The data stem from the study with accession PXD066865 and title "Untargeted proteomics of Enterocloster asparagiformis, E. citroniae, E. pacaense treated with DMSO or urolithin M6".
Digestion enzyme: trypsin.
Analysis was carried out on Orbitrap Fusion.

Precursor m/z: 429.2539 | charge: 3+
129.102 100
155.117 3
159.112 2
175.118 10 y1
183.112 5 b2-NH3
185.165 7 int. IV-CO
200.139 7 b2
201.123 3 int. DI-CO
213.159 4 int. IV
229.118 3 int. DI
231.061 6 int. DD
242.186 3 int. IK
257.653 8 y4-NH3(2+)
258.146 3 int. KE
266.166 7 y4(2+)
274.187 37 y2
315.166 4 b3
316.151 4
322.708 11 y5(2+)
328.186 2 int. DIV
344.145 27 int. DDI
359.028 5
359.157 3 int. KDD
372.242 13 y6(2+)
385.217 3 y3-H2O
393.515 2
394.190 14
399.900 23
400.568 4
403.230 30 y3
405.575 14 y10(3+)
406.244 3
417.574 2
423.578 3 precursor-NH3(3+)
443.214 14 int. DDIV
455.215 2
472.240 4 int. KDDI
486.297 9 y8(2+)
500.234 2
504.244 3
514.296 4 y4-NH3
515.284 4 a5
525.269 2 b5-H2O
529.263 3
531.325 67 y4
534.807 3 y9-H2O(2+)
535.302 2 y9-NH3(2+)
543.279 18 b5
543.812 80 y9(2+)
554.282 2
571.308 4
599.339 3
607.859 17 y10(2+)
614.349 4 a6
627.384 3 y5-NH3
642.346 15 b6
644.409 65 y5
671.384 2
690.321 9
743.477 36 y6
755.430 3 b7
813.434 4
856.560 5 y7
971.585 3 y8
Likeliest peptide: AKDDIVIKEVR (near certain)
Precursor error: -0.2 ppm; Share of listed intensity explained: 74%; Bond coverage: 10 of 10; Protein: Bacterial transferase hexapeptide repeat protein (CLOSTASPAR_02667, C0D085); Position in protein: 215-225; Observed mass: 1284.740 Da; Order not fixed by the main ion series: none